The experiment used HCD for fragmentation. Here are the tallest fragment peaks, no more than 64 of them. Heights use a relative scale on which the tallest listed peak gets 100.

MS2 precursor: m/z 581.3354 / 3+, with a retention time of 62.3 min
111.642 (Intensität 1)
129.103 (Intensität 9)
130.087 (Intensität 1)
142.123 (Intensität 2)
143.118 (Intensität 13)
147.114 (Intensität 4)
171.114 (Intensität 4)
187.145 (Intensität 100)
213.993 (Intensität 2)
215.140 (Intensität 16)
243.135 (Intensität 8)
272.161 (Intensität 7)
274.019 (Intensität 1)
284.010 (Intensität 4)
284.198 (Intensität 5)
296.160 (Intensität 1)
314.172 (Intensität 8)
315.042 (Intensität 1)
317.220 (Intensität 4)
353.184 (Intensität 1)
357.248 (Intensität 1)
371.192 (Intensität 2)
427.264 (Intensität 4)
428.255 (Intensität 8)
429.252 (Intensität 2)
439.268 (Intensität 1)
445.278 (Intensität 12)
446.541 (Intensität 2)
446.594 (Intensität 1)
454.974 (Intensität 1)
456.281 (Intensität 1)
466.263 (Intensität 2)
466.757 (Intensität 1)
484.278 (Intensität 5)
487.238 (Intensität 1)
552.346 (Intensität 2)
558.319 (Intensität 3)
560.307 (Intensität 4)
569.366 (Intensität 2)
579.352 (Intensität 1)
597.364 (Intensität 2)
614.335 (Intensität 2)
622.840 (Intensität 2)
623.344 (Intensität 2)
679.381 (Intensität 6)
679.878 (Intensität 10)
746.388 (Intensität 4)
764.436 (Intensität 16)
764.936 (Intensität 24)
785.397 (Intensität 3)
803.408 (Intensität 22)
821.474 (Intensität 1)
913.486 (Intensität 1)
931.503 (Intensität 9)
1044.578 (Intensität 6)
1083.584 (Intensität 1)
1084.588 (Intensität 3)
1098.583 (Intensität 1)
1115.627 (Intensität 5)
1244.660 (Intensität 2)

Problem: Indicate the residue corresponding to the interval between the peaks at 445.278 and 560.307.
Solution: The distance between the peaks is 115.029, which fits the residue mass of aspartate (D), 115.027.

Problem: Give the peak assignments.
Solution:
- 129.10: y1-H2O
- 130.09: y1-NH3
- 143.12: int(LG-CO)
- 147.11: y1
- 171.11: int(LG)
- 187.15: a2
- 215.14: b2
- 243.14: int(LE)
- 272.16: b3
- 284.20: int(LGI)
- 296.16: int(LEA-H2O)
- 314.17: int(LEA)
- 317.22: y3
- 428.26: y4-NH3
- 445.28: y4
- 558.32: y10²⁺
- 560.31: y5
- 622.84: y11²⁺
- 623.34: y11²⁺+i
- 679.38: y12²⁺
- 746.39: y6
- 764.44: y14²⁺
- 764.94: y14²⁺+i
- 785.40: y7-H2O
- 803.41: y7
- 913.49: y8-H2O
- 931.50: y8
- 1115.63: y10
- 1244.66: y11

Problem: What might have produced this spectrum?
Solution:
  TLGILEALKGWDQGLK: almost certain, 99%

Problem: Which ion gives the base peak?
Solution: mz=187.145; ion=a2; description=the first 2 residues (TL), charge 1+, minus CO

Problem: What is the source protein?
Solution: Peptidyl-prolyl cis-trans isomerase FKBP14 (FKBP14, Q9NWM8), residues 78 to 93.

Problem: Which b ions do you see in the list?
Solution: b2 and b3.

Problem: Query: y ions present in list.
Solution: y1, y3, y4, y5, y6, y7, y8, y10, y11, y12 and y14.